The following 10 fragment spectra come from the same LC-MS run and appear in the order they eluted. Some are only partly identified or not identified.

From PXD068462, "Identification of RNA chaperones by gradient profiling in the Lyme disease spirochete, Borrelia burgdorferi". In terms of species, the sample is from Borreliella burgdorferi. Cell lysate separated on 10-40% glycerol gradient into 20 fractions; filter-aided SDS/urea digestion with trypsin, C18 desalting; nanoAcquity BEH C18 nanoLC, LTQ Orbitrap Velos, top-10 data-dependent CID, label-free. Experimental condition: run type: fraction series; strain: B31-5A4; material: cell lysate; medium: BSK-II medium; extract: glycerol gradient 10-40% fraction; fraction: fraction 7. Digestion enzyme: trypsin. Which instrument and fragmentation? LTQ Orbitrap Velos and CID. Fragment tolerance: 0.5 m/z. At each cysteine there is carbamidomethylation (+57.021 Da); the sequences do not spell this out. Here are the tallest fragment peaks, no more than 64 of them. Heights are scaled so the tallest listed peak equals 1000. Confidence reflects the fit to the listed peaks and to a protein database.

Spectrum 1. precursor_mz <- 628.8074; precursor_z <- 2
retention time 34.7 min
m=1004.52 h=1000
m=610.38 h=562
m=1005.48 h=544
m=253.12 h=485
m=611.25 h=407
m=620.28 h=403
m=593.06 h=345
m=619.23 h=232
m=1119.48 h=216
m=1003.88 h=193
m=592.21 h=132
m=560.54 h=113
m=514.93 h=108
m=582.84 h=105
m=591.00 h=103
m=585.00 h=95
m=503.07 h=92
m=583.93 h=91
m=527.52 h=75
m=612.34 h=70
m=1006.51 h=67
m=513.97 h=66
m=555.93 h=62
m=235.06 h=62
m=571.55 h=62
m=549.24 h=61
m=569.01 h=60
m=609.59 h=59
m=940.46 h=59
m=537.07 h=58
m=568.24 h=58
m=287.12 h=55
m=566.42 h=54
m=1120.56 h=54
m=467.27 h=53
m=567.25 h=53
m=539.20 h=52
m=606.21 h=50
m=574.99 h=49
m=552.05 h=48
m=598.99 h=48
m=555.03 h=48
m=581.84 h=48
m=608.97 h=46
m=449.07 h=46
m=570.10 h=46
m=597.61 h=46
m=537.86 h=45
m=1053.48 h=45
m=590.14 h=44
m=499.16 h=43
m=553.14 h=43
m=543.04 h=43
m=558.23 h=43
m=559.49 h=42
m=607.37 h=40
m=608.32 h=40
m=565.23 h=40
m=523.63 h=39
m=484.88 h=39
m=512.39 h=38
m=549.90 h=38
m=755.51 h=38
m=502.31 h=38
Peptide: HDPNYQANLGK
Match probability: 35%
Alternative assignments: n/a
Fragment annotation:
ion	m/z
b_2-H2O	235.06
b_2	253.12
y_5	502.31
y_9²⁺	503.07
y_10²⁺	560.54
precursor-H2O²⁺	620.28
b_6	755.51
b_8	940.46
y_9	1004.52
y_9 13C	1005.48
b_9	1053.48
y_10	1119.48
y_10 13C	1120.56

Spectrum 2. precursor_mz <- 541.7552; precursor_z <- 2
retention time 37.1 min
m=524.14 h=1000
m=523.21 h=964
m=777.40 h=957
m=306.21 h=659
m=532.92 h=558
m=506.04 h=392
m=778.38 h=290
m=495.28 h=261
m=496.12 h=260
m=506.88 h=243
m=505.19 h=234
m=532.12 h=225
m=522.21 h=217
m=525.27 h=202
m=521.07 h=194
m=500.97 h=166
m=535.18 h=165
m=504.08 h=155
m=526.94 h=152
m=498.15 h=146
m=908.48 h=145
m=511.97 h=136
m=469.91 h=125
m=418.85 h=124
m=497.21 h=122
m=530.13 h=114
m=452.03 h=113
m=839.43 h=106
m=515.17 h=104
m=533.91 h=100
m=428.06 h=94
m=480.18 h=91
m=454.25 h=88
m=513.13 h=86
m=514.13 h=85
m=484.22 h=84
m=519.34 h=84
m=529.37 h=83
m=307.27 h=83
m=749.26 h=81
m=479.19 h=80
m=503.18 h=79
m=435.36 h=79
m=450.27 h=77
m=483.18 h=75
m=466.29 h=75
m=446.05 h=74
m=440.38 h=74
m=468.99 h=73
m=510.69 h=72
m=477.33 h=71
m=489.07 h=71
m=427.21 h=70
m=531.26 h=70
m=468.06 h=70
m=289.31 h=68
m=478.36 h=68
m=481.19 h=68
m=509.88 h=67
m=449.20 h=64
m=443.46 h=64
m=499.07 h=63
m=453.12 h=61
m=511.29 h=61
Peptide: SREQFEMR
Match probability: 70%
Alternative assignments: n/a
Fragment annotation:
ion	m/z
y_2-NH3	289.31
y_2	306.21
y_3	435.36
b_4-H2O	483.18
b_4-NH3	484.22
precursor-H2O²⁺	532.92
b_6	777.40
b_6 13C	778.38
y_6	839.43
b_7	908.48

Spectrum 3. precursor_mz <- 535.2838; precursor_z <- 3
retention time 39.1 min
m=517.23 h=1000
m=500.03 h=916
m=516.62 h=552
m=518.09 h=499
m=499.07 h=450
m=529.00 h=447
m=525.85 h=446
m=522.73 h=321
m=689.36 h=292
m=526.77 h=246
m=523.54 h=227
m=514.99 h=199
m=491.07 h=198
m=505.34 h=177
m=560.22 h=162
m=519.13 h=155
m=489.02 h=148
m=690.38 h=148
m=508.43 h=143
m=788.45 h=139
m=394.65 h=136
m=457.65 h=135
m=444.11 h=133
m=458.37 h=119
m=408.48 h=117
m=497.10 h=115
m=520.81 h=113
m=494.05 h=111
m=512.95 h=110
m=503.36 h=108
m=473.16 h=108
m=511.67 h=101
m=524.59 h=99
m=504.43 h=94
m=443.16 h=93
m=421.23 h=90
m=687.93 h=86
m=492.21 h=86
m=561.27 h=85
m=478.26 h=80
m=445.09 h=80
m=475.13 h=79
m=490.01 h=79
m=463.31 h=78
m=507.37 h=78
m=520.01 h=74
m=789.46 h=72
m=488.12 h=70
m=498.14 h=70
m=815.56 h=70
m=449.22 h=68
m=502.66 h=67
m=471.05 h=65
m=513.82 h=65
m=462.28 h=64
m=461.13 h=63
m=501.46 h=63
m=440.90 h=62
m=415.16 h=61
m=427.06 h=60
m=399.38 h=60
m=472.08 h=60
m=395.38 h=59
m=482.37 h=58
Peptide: unidentified

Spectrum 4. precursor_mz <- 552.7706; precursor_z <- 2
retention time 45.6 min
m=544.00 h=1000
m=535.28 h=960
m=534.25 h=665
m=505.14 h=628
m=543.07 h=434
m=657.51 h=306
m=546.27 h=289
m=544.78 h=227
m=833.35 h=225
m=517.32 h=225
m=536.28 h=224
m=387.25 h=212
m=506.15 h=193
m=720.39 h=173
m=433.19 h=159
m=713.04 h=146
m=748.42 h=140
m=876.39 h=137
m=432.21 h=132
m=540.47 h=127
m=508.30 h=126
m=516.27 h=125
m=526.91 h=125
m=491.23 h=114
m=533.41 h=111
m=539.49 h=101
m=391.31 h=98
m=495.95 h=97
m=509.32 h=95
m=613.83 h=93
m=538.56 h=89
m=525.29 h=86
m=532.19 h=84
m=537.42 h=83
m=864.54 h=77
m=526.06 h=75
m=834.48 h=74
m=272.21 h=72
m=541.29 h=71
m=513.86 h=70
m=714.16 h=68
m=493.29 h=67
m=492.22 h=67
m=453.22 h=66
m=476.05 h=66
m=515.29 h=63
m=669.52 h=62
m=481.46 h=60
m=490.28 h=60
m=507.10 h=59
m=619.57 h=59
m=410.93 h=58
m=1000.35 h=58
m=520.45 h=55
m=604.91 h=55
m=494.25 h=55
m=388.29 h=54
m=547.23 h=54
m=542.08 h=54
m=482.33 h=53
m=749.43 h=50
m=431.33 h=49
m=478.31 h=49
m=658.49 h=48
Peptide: NNQDEILMK
Match probability: 35%
Alternative assignments: n/a
Fragment annotation:
ion	m/z
y_3	391.31
y_8²⁺	495.95
precursor-H2O²⁺	544.00
y_6	748.42
y_6 13C	749.43
y_7	876.39

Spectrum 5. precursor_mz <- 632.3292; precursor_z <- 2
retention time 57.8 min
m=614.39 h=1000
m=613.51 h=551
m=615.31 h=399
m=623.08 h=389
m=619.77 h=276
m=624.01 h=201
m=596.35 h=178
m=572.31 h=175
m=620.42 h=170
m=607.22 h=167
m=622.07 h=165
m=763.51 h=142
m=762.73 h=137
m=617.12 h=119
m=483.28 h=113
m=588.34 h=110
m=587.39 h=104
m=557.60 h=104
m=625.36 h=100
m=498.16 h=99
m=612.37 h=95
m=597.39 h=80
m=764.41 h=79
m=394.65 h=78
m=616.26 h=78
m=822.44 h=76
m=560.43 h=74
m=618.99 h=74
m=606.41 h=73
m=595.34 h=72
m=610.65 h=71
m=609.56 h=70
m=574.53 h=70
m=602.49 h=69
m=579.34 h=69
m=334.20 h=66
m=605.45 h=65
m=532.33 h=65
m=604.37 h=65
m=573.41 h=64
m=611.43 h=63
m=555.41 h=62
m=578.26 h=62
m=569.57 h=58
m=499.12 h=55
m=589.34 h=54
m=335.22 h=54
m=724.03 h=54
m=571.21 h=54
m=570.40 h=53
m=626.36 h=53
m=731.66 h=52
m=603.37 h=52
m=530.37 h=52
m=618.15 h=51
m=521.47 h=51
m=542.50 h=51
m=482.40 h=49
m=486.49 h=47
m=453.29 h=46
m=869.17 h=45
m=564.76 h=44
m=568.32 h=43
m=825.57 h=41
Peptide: unassigned

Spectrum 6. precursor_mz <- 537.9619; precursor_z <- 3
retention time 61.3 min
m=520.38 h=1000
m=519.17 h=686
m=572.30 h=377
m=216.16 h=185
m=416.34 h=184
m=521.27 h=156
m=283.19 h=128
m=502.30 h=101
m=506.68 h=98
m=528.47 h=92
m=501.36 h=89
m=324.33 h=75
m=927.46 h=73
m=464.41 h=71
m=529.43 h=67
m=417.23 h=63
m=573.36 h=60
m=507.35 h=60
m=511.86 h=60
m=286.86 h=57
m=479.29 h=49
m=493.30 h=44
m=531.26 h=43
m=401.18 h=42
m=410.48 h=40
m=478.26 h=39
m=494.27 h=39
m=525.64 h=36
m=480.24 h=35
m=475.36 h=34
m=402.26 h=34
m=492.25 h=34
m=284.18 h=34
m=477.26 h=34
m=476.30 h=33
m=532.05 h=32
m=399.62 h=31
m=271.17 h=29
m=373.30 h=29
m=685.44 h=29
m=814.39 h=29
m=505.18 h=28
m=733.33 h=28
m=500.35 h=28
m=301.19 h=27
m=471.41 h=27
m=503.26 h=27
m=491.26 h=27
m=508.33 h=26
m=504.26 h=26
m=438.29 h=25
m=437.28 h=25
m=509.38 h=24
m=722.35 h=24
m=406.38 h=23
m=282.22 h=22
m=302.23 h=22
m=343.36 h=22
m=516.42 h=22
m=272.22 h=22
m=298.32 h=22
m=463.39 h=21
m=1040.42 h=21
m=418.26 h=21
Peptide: ANRVDLEEIPTNIK
Match probability: 80%
Alternative assignments: n/a
Fragment annotation:
ion	m/z
y_4	475.36
y_9²⁺ or a_5	528.47
y_5	572.30
y_5 13C	573.36
y_6	685.44
y_7	814.39
b_8	927.46
b_9	1040.42

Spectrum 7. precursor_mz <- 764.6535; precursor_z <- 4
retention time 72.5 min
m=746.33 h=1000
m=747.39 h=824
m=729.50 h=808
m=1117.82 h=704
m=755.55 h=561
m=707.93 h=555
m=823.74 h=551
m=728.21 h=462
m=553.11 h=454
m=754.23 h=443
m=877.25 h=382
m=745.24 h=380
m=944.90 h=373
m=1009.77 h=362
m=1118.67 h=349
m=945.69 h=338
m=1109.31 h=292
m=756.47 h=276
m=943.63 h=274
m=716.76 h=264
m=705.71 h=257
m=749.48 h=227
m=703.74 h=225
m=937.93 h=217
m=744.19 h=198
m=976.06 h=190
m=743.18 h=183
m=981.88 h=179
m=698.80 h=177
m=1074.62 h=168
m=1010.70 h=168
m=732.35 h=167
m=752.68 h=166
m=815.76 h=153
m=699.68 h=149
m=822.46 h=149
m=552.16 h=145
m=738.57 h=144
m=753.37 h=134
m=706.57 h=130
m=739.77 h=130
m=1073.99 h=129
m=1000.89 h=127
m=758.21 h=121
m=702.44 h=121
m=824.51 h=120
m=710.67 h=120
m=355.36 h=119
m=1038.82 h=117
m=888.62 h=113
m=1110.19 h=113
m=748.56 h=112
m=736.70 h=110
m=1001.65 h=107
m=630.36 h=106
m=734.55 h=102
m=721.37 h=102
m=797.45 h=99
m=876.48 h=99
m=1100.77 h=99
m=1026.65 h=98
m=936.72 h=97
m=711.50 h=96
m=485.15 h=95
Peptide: LDAKPSPISEENELTFIKTNYYGGIKK
Match probability: 90%
Alternative assignments: n/a
Monoisotopic mass: 3054.5914 Da
Bond coverage: 6 of 26
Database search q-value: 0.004
Taxon: Borreliella burgdorferi
Fragment annotation:
ion	m/z
b_7²⁺	355.36
b_13²⁺ or b_19³⁺	705.71
b_8	822.46
y_14²⁺	823.74
y_16²⁺	944.90
y_17²⁺	1009.77
y_18²⁺	1073.99
y_19²⁺	1117.82

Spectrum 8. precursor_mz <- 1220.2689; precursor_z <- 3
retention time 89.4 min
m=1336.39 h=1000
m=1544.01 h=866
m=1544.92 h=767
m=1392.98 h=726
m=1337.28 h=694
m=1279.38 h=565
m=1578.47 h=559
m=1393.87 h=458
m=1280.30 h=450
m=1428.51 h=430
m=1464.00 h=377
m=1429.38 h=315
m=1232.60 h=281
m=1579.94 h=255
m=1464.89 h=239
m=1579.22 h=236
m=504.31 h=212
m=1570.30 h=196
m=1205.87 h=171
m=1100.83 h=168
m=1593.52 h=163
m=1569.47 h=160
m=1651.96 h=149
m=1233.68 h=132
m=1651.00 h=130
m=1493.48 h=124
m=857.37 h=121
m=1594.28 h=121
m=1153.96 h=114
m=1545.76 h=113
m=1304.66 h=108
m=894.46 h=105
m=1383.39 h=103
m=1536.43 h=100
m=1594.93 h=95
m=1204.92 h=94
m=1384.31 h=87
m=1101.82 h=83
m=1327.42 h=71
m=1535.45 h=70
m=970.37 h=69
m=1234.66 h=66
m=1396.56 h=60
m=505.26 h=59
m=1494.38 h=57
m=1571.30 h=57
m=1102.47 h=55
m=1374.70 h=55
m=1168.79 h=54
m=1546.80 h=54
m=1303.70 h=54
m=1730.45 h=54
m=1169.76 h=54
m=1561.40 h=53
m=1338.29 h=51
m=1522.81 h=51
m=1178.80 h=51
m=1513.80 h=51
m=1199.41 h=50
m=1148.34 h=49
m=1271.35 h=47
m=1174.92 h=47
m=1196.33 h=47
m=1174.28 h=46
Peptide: SISADVCAAINPLFSSVHDEQNAPQLGYGIPIM[+15.9949]K
Match probability: 98%
Alternative assignments: n/a
Monoisotopic mass: 3657.7807 Da
Bond coverage: 17 of 33
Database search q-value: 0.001
Taxon: Borreliella burgdorferi
Fragment annotation:
ion	m/z
y_4	504.31
y_4 13C	505.26
b_9-H2O	857.37
y_8	894.46
y_20²⁺	1100.83
b_11	1102.47
y_32³⁺	1153.96
y_21²⁺	1174.28
b_22²⁺	1178.80
b_12	1199.41
y_11	1232.60
y_11 13C	1233.68
y_23²⁺	1279.38
y_12	1303.70
y_24²⁺	1336.39
b_26²⁺	1383.39
y_25²⁺	1392.98
y_26²⁺	1428.51
y_27²⁺	1464.00
b_28²⁺	1493.48
y_28²⁺	1544.01
b_30-H2O²⁺	1569.47
b_30²⁺	1578.47
y_29²⁺	1593.52
y_30²⁺	1651.00

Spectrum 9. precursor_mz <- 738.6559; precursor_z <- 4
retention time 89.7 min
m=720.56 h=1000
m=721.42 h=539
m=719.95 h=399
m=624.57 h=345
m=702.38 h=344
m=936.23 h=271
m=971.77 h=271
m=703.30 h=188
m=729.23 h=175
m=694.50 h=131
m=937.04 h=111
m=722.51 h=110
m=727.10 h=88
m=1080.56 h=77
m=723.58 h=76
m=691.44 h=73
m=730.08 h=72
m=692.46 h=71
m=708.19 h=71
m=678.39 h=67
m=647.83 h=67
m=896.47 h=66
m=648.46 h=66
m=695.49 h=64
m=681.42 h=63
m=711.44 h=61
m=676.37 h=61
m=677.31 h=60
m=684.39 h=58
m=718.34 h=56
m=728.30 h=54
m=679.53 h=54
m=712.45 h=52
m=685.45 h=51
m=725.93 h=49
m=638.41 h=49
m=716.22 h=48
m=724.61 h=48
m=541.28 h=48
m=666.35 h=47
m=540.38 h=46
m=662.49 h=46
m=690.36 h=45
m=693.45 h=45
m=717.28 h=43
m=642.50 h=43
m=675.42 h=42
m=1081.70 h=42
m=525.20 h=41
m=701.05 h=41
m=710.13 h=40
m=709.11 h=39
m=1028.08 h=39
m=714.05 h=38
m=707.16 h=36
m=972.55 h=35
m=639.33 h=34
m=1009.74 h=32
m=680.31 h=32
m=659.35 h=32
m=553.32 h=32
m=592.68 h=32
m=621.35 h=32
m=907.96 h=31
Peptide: no reliable match

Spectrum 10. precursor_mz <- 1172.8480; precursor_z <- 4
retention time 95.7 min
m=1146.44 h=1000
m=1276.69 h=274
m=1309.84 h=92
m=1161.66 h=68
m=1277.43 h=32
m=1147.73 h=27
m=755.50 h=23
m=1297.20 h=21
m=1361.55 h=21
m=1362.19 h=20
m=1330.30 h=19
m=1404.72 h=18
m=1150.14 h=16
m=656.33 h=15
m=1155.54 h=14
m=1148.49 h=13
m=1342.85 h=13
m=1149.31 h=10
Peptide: none found